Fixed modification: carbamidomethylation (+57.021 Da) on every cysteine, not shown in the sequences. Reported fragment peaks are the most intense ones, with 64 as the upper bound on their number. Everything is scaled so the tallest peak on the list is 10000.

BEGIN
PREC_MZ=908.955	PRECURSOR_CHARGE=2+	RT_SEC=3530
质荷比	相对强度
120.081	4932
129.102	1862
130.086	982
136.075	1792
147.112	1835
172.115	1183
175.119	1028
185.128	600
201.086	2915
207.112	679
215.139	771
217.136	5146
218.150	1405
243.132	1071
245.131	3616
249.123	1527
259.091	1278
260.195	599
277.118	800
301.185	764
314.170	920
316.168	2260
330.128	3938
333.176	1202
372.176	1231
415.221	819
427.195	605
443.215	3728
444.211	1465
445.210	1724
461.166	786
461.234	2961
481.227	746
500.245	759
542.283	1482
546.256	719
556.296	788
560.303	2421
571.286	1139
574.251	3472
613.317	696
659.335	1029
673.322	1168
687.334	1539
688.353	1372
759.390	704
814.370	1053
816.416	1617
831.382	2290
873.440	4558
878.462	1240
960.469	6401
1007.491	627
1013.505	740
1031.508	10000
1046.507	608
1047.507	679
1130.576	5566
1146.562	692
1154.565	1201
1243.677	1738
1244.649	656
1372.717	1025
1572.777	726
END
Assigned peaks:
y1 +K: 147.112
y2 +A: 218.150
y3 +D: 333.176
y4 +Q: 461.234
y5 +V: 560.303
y6 +Q: 688.353
y7 +A: 759.390
y8 +G: 816.416
y9 +G: 873.440
y10 +S: 960.469
y11 +A: 1031.508
y12 +V: 1130.576
y16: 1572.777
b2 +MI: 245.131
b3 +A: 316.168
b4 +E: 445.210
b5 +E: 574.251
b6 +L: 687.334
y1-H2O: 129.102
y1-NH3: 130.086
y4-NH3: 444.211
y11-H2O: 1013.505
b4-H2O: 427.195
a2: 217.136
a5: 546.256
int. IA: 185.128
int. AE: 201.086
int. EL-CO: 215.139
int. EL: 243.132
int. EE: 259.091
int. IAE: 314.170
int. AEE: 330.128
int. EEL: 372.176
int. IAEE: 443.215
Candidates: {"MIAEELVASGGAQVQDAK": "99%"}
PTMs: none
Calculated monoisotopic mass: 1815.9037 Da
Share of listed intensity explained: 70%
Backbone bonds with an ion: 16 of 17
Protein match: Leucine-rich repeat and WD repeat-containing protein 1 (LRWD1, Q8BUI3)
Taxon: Mus musculus

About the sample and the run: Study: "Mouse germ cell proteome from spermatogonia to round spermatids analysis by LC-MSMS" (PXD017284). The sample derives from Mus musculus. Sample details: material: male germ cells; time: round spermatids; fraction: fraction 1. Cleavage enzyme: trypsin. Spectra were recorded on Q Exactive HF using HCD fragmentation.